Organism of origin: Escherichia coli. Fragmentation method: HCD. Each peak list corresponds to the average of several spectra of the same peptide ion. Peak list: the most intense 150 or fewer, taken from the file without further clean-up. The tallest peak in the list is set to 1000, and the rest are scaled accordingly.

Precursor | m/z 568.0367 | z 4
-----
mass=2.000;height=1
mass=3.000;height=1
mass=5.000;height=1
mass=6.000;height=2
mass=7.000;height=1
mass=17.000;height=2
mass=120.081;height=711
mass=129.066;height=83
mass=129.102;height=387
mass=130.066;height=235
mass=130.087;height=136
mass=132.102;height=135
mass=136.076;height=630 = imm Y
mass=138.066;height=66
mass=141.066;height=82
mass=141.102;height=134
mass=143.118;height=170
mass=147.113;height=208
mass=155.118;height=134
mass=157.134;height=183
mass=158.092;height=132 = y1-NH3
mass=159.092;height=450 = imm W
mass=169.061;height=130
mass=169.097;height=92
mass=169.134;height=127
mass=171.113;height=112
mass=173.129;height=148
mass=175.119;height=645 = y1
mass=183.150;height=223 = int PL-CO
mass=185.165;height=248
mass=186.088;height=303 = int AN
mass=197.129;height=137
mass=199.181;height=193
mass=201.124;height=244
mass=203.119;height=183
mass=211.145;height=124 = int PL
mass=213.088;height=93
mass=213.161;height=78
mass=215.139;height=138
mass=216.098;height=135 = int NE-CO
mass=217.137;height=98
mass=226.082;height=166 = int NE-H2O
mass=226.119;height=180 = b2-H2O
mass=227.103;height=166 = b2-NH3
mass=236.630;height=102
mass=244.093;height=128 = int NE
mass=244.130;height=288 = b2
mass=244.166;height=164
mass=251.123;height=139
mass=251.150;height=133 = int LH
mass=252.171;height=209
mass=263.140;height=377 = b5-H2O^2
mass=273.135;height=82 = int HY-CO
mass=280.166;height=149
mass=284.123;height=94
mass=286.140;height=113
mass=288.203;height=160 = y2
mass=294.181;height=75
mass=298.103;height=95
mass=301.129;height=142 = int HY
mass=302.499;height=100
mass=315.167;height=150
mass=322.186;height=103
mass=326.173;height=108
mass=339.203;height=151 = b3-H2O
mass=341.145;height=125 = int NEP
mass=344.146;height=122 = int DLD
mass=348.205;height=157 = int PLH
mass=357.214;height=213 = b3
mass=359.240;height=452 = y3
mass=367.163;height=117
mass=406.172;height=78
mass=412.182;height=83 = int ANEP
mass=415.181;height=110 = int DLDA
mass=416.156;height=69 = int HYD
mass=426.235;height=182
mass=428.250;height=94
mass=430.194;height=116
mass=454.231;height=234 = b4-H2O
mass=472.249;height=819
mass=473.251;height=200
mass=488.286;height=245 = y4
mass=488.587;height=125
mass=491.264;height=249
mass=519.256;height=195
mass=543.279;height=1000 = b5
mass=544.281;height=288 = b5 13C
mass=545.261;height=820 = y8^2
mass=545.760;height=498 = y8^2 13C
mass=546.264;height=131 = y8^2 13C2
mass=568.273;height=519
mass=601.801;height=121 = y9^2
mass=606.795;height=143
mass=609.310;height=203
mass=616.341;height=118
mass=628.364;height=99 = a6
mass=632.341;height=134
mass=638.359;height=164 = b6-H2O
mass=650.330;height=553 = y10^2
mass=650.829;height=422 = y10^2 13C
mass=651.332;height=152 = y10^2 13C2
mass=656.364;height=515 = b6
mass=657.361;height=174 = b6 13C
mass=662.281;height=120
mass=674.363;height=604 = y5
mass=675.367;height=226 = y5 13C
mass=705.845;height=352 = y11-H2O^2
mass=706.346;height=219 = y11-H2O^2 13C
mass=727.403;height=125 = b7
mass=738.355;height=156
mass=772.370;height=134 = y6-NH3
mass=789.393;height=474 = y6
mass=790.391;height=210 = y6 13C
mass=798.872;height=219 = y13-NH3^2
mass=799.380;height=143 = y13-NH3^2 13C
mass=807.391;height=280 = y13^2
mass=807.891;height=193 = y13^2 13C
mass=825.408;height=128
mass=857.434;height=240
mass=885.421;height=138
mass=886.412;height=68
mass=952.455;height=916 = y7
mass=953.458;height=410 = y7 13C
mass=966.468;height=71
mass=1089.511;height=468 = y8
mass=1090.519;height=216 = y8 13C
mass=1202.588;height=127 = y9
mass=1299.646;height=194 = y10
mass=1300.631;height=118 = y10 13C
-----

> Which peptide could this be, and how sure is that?
* KDLDAIANEPLHYDWEALR [0.99]

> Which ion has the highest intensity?
That's b5 at m/z 543.279, in other words the first 5 residues (KDLDA), charge 1+.